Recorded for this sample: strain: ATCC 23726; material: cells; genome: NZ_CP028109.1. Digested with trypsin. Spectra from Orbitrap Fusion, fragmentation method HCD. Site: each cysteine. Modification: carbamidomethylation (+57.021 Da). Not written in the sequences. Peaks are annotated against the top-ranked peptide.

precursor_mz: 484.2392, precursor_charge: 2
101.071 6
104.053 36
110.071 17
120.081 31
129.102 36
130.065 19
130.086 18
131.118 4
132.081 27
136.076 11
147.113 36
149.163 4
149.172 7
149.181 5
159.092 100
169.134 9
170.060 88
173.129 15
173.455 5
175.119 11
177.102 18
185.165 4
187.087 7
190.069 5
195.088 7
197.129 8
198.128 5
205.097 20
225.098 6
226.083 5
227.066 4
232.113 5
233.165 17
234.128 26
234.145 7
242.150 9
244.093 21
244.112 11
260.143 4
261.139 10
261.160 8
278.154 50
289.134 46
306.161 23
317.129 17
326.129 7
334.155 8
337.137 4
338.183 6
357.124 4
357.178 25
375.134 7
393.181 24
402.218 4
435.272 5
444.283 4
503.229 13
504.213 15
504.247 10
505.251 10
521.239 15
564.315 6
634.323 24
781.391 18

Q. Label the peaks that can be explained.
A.
m/z 147.113: y1 +K
m/z 278.154: y2 +M
m/z 393.181: y3 +D
m/z 521.239: y4 +Q
m/z 634.323: y5 +I
m/z 781.391: y6 +F
m/z 334.155: b2 +WF
m/z 129.102: y1-H2O
m/z 130.086: y1-NH3
m/z 260.143: y2-H2O
m/z 503.229: y4-H2O
m/z 504.213: y4-NH3
m/z 306.161: a2
m/z 357.178: int. IQD
m/z 375.134: int. QDM
m/z 504.247: int. FIQD
m/z 101.071: imm. Q
m/z 104.053: imm. M
m/z 120.081: imm. F
m/z 159.092: imm. W

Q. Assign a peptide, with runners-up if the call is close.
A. {"WFIQDMK": 0.99}

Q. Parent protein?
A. Radical SAM protein (HMPREF0397_1247, D5RDG2), residues 209 to 215.